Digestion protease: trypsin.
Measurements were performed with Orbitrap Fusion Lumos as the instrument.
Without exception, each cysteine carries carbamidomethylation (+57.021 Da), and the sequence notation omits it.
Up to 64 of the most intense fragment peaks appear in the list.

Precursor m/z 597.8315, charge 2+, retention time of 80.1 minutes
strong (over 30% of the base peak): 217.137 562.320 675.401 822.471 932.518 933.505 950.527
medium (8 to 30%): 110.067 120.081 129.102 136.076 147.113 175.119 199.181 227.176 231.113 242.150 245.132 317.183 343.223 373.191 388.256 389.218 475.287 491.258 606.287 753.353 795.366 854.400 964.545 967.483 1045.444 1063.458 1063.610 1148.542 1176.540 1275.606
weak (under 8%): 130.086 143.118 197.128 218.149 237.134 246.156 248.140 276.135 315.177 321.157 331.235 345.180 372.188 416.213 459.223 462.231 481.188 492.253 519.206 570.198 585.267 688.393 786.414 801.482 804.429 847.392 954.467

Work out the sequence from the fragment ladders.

At charge 2+, a precursor m/z of 597.8315 gives a neutral mass of 1193.648 Da.

y series, reading in from the C-terminus, initial value water plus a proton (19.018):
y1 147.113: +128.095 = K
y2 218.149: +71.036 = A
y3 331.235: +113.086 = L/I
y4 388.256: +57.021 = G
y5 475.287: +87.031 = S
y6 562.320: +87.033 = S
y7 675.401: +113.081 = L/I
y8 822.471: +147.070 = F
y9 950.527: +128.056 = Q
y10 1063.610: +113.083 = L/I
From the final y ion to the whole peptide (MH+): 131.05 = M

Take a proton (1.007) as the start and read the b series from the N-terminus:
b2 245.132: +244.125 = a gap that could be F + P, or L/I + M
b3 373.191: +128.059 = Q

MLQFISSGLAK, calculated mass 1193.648 Da, is the peptide that was matched. The ladders do not distinguish L from I.

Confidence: 0.99
Annotation:
mz,ion
147.113,y1+
218.149,y2+
331.235,y3+
388.256,y4+
475.287,y5+
562.320,y6+
675.401,y7+
822.471,y8+
950.527,y9+
1063.610,y10+
245.132,b2+
373.191,b3+
129.102,y1-H2O+
130.086,y1-NH3+
932.518,y9-H2O+
933.505,y9-NH3+
847.392,b8-NH3+
217.137,a2+
242.150,int(LQ)
248.140,int(QF-CO)
276.135,int(QF)
345.180,int(ISSG)
389.218,int(LQF)
120.081,imm(F)